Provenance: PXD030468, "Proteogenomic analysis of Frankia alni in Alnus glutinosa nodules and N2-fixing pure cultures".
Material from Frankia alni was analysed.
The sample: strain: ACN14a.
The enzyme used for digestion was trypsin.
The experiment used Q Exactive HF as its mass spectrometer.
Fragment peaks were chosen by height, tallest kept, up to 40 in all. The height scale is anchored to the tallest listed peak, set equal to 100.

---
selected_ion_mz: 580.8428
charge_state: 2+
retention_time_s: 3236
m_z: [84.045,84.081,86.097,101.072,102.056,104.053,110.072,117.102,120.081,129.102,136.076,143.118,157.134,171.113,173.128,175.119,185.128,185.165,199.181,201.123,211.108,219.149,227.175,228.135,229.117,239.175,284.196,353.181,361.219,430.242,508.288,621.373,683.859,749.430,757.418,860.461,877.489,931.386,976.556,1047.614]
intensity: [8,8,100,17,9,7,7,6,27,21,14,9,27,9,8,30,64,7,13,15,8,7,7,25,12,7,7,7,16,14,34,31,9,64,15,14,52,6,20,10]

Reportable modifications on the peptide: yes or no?
No, none to report.

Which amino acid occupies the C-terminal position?
Arginine, symbol R.

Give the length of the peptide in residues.
10 residues long.

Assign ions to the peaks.
imm Q-17 at 84.045; imm L/I at 86.097; imm Q at 101.072; imm F at 120.081; internal AV-28 at 143.118; a2 at 157.134; internal AV at 171.113; y1 at 175.119; b2 at 185.128; internal VQ at 228.135; b3 at 284.196; y3 at 361.219; y7-18^2 at 430.242; y4 at 508.288; y5 at 621.373; y6 at 749.430; y7-17 at 860.461; y7 at 877.489; y8 at 976.556

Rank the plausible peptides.
LAVQQIFSVR (secure, 99%)